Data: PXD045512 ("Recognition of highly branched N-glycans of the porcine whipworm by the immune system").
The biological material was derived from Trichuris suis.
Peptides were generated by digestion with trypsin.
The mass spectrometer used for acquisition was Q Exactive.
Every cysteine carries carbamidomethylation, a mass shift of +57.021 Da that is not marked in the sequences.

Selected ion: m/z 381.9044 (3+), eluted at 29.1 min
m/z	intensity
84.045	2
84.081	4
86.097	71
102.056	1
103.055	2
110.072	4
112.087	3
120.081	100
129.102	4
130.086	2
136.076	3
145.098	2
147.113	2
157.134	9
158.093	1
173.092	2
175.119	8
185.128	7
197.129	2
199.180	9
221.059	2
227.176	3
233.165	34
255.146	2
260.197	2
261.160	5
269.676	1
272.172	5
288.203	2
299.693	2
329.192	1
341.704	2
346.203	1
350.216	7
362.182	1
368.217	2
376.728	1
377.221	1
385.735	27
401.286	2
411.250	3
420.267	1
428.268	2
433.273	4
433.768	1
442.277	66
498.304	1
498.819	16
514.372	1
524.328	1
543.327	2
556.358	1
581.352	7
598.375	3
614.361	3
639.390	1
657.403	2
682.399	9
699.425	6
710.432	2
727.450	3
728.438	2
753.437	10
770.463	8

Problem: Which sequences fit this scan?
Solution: FLIATGLRPR [0.99]

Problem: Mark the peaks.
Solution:
- imm(L/I), 86.097
- imm(R-NH3), 112.087
- imm(F), 120.081
- internal AT-CO, 145.098
- internal IA-CO, 157.134
- y1-NH3, 158.093
- internal AT, 173.092
- y1, 175.119
- internal IA, 185.128
- internal LI-CO, 199.180
- internal LI, 227.176
- a2, 233.165
- y2-NH3, 255.146
- b2, 261.160
- y2, 272.172
- y5^2, 299.693
- y6-NH3^2, 341.704
- y6^2, 350.216
- y7-H2O^2, 376.728
- y7-NH3^2, 377.221
- y7^2, 385.735
- y3-NH3, 411.250
- y8-H2O^2, 433.273
- y8-NH3^2, 433.768
- y8^2, 442.277
- y9^2, 498.819
- y4-NH3, 524.328
- y5-NH3, 581.352
- y5, 598.375
- y6-NH3, 682.399
- y6, 699.425
- y7-NH3, 753.437
- y7, 770.463

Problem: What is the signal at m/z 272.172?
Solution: m/z 272.172 represents y2, namely the last 2 residues (PR), charge 1+.

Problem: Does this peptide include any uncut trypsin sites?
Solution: Missed cleavages: none.

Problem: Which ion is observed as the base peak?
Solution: The peak at m/z 120.081 is the ion imm(F), which here means the immonium ion of phenylalanine.

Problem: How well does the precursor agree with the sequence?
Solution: By calculation the m/z is 381.9047, which means an error of -0.9 ppm.